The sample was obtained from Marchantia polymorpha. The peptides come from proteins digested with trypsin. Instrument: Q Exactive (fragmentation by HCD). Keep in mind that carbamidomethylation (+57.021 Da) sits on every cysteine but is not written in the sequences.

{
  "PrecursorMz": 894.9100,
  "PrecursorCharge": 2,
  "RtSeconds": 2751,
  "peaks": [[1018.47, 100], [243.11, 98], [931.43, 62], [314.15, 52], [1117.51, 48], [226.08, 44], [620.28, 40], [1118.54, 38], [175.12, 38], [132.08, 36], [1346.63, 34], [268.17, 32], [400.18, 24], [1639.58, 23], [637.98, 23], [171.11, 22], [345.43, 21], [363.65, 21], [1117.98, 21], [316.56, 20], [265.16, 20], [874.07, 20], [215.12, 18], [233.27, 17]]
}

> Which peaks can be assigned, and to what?
175.12 -> y1; 215.12 -> a2; 226.08 -> b2-NH3; 243.11 -> b2; 314.15 -> b3; 620.28 -> y5; 931.43 -> y8; 1018.47 -> y9; 1117.51 -> y10; 1346.63 -> y12

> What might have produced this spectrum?
NQAETQVSPVDAQMDR, confident

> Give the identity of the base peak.
That's y9 at m/z 1018.47, in other words the last 9 residues (SPVDAQMDR), charge 1+.

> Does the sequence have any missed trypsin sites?
The peptide contains none.

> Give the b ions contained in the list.
b2 and b3.